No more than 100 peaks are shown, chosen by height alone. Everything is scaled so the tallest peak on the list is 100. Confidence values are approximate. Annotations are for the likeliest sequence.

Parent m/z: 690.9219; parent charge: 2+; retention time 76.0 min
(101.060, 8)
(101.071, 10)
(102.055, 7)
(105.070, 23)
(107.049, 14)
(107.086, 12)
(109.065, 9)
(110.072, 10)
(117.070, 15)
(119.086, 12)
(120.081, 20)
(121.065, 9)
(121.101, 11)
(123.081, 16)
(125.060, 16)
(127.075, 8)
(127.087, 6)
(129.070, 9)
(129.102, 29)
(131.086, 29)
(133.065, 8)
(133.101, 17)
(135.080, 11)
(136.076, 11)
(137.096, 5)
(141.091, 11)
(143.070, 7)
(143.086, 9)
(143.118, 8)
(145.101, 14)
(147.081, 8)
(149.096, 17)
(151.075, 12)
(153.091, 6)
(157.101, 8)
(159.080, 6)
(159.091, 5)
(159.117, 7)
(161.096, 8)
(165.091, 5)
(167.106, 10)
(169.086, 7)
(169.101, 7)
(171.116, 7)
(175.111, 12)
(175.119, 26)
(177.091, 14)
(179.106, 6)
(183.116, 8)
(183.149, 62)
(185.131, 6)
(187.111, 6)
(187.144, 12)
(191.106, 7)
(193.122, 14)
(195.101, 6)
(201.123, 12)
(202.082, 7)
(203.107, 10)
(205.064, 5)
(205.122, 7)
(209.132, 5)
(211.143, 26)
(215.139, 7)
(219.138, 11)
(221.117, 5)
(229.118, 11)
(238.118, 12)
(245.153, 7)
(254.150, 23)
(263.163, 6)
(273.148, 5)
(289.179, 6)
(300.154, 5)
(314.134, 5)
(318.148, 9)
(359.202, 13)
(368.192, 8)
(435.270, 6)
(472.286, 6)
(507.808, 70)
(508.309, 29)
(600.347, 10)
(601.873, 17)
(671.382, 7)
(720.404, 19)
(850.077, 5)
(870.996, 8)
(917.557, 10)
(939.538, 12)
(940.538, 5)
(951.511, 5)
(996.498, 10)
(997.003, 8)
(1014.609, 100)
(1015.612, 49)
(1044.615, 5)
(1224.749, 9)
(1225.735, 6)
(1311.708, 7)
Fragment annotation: 175.119 is y1 | 435.270 is y3 | 917.557 is y7 | 1014.609 is y8 | 507.808 is y8²⁺ | 1224.749 is y10 | 254.150 is b3 | 359.202 is b7-NH3²⁺ | 129.102 is a2 | 368.192 is int(PNK[Formyl]) | 120.081 is imm F | 508.309 is y8²⁺+i | 1015.612 is y8+i
Interpretation: GVPIPNK[Formyl]VIFIR
How sure: 0.85
Modified residues: formylation on K7
Molecular formula: C66H109N17O15
Calculated mass: 1379.8289 Da
Explained intensity: 31%
From protein: Alpha-2-macroglobulin (A2M, P01023)
Protein positions: 376-387
Taxon: Homo sapiens
Observed mass: 1379.829 Da
Residues whose order the peaks leave open: G1-V2, N6-I9, F10-I11

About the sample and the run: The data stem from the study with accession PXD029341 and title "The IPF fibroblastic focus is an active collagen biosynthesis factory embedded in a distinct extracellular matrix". The sample is from Homo sapiens. Conditions of this sample: material: lung tissue, laser capture microdissected; clinical group: non-fibrotic control. Digestion protease: trypsin. The fragmentation method was HCD, and the measurements were made on Q Exactive HF.